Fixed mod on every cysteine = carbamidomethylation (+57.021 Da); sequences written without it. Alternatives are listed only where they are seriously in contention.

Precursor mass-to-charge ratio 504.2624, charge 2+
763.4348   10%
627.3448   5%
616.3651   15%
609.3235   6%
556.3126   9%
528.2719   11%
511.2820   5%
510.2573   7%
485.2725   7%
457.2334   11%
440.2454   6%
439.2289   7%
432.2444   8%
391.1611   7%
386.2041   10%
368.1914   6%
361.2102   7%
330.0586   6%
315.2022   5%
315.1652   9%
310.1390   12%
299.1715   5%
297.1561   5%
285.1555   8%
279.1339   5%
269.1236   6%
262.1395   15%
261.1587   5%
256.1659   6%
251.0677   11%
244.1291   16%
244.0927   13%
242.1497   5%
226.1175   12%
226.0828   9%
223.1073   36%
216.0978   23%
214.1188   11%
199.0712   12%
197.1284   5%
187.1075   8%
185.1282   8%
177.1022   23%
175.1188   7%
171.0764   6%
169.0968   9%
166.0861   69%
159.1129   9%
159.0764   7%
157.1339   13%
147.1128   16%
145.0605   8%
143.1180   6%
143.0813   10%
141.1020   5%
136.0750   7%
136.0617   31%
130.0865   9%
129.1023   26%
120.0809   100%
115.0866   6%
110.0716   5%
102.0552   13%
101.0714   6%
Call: VSGVAAAAASGF, probability 95%
PTMs: none | Calculated monoisotopic mass: 1006.5084 Da | Error: +1.9 ppm | Explained intensity: 45% | Bonds covered: 8 of 11 | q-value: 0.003 | Measured neutral mass: 1006.510 Da | Peptide ends: one end was not made by the enzyme | Order not fixed by the main ion series: V1-S2, V4-A6
Matched peaks:
immonium F 120.0809
y1 166.0861
y2 223.1073
ASG internal 216.0978
b3 244.1291
b3-H2O 226.1175
y3 310.1390
AAA internal 214.1188
b2-H2O 169.0968
SGVA internal 315.1652
a2 159.1129
b7 556.3126
AAAA internal 285.1555
b2 187.1075
b6 485.2725
GVAA internal 299.1715
VAA internal 242.1497
b8 627.3448
Likely co-fragmented peptide: NEFLAAVDK (2+), giving y1 147.1128, b2 244.0927, y2 262.1395, y3 361.2102, b3 391.1611, y4 432.2444, y6 616.3651, y7 763.4348

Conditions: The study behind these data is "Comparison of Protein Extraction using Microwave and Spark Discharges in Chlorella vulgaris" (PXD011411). Material from Chlorella vulgaris was analysed. The study compares protein extraction from the green alga Chlorella vulgaris by classical microwave treatment and by a self-developed spark discharge (plasma), and looks at protein modifications to judge which method is gentler. Proteins were recovered from the supernatant and the pellet, processed either directly after treatment or after 2 h incubation on ice. Conditions of this sample: material: whole cells; treatment: spark discharge; extract: pellet; time: directly processed. The protease here was trypsin. Instrument = Q Exactive; fragmentation = HCD.